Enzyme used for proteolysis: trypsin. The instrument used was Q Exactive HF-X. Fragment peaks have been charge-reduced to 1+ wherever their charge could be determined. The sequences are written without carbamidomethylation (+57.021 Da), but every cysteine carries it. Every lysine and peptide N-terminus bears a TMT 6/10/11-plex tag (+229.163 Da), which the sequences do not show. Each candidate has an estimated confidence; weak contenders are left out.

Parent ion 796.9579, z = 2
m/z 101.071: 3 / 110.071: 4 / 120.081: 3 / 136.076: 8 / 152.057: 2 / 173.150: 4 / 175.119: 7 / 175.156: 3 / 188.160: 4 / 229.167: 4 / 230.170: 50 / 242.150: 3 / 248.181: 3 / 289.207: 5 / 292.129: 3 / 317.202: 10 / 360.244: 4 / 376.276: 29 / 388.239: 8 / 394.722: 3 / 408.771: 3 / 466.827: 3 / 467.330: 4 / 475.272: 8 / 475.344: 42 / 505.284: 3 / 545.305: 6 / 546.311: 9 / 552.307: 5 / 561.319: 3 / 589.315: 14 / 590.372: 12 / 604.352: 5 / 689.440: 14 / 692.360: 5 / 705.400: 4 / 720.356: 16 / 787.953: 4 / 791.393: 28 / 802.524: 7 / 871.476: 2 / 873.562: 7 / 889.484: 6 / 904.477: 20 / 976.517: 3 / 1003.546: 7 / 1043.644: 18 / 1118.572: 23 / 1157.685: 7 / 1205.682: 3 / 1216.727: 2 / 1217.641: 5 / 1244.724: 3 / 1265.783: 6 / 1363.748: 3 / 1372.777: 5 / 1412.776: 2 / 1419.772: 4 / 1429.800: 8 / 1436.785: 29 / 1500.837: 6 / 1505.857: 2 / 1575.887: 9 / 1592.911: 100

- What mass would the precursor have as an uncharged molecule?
  First m/z − 1.00728, then × 2: 1591.901 Da.

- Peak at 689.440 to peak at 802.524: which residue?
  The gap is 113.084, which matches leucine or isoleucine (L/I), residue mass 113.084.

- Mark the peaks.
  230.170	tag ion
289.207	a1
317.202	b1
360.244	a2
376.276	y1
388.239	b2
475.272	b3
475.344	y2
561.319	a4
589.315	b4
590.372	y3
689.440	y4
692.360	a5
720.356	b5
787.953	precursor-H2O²⁺
791.393	b6
802.524	y5
873.562	y6
904.477	b7
1003.546	b8
1118.572	b9
1205.682	y9
1217.641	b10
1592.911	precursor

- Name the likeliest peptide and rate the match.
  SASNMAIVDVK
Certainty: almost certain, 99%

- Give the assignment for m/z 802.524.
  The peak at m/z 802.524 is assigned to y5, which represents the last 5 residues (IVDVK), charge 1+.

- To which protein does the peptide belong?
  Alpha-2-macroglobulin (A2M, P01023), residues 1374 to 1384.

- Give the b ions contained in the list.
  b1, b2, b3, b4, b5, b6, b7, b8, b9 and b10.

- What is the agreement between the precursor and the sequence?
  From the calculated m/z, 796.9577, an error of +0.2 ppm follows.